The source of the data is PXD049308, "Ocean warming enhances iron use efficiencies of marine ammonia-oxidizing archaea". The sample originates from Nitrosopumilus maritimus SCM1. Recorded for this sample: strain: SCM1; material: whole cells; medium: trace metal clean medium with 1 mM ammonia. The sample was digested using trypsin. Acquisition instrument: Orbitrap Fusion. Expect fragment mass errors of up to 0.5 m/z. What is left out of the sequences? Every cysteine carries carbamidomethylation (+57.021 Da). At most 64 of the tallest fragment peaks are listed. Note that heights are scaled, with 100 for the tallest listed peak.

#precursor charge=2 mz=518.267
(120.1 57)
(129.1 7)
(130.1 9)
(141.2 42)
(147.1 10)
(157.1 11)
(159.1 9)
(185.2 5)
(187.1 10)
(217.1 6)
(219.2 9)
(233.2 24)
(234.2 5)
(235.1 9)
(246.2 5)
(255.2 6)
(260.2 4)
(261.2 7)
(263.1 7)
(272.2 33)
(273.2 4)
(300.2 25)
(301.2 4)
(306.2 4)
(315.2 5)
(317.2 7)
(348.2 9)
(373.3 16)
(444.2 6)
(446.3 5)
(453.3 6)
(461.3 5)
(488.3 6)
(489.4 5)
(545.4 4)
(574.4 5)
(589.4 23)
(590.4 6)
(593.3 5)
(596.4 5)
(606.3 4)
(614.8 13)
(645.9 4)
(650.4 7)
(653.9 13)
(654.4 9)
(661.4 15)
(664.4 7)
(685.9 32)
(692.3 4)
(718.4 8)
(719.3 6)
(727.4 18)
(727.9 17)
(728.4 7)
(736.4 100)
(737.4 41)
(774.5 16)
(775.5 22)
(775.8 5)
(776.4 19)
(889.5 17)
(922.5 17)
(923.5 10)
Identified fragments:
373.3 y3
488.3 y4
589.4 y5
736.4 y6
922.5 y7
300.2 b2
157.1 y1-H2O
255.2 y2-NH3
718.4 y6-H2O
272.2 y2 or a2
120.1 imm(F)
159.1 imm(W)
590.4 y5 iso1
737.4 y6 iso1
923.5 y7 iso1
Candidates:
1. IWFTDTPR: 99%
Intensity explained: 44%; Bonds covered: 5 of 7; From protein: Copper resistance D domain protein (Nmar_1652, A9A1N3); Location: 637-644; Taxon: Nitrosopumilus maritimus; Measured neutral mass: 1034.519 Da; Order taken from the database: T6-R8